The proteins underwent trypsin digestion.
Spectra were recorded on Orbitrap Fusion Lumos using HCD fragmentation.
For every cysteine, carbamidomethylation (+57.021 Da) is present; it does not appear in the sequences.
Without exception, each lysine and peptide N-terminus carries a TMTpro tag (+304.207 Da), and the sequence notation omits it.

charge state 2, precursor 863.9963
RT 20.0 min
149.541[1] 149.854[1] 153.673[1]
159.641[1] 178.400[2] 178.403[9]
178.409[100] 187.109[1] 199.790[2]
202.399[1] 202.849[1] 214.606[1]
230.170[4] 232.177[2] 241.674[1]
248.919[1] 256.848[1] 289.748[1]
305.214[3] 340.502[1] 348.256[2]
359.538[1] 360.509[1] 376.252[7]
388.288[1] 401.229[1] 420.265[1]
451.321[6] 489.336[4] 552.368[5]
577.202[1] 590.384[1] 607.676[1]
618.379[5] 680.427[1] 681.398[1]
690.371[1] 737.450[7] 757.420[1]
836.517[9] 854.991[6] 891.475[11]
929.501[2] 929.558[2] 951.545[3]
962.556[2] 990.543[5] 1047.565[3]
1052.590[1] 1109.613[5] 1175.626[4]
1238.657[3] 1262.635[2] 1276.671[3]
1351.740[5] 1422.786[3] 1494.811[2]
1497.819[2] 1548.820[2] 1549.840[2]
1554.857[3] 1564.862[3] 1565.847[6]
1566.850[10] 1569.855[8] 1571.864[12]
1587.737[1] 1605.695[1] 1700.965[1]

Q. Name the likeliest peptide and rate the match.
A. ALEGTDVGQTK (0.99)

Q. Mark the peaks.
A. tag ion = 305.214 | a1 = 348.256 | b1 = 376.252 | y1 = 451.321 | b2 = 489.336 | y2 = 552.368 | a3 = 590.384 | b3 = 618.379 | y3 = 680.427 | y4 = 737.450 | y5 = 836.517 | parent-H2O 2+ = 854.991 | b6 = 891.475 | y6 = 951.545 | b7 = 990.543 | b8 = 1047.565 | y7 = 1052.590 | y8 = 1109.613 | b9 = 1175.626 | y9 = 1238.657 | b10 = 1276.671 | y10 = 1351.740

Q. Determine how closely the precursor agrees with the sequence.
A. Theoretical m/z = 863.9952, thus error = +1.3 ppm.

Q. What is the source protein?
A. Protein unc-45 homolog A (UNC45A, Q9H3U1), residues 697 to 707.

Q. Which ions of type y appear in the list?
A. y1, y2, y3, y4, y5, y6, y7, y8, y9 and y10.

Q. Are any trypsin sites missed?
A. No, none.